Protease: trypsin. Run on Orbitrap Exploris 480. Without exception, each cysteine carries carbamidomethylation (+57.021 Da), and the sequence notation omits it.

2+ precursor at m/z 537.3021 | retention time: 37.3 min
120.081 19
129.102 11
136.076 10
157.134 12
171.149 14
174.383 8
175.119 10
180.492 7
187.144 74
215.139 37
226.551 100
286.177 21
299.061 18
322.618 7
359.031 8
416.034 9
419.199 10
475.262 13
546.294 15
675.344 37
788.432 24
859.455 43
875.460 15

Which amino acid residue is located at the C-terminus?
Arginine, written R.

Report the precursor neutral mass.
It is 1072.590 Da, since (m/z − 1.00728) × 2 gives that value.

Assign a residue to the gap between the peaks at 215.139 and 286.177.
Spacing 71.038 -> alanine (A), residue mass 71.037.

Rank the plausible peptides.
TLAIEAAASAR (high, 99%)

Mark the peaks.
175.119 y1 | 187.144 a2 | 215.139 b2 | 286.177 b3 | 475.262 y5 | 546.294 y6 | 675.344 y7 | 788.432 y8 | 859.455 y9

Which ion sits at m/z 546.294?
What appears at m/z 546.294 is y6, namely the last 6 residues (AAASAR), charge 1+.

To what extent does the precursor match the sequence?
A theoretical m/z of 537.3011 puts the error at +1.8 ppm.

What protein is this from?
Aminopeptidase (FOMPIDRAFT_1169421, S8DMV1, Fomitopsis schrenkii), residues 686 to 696.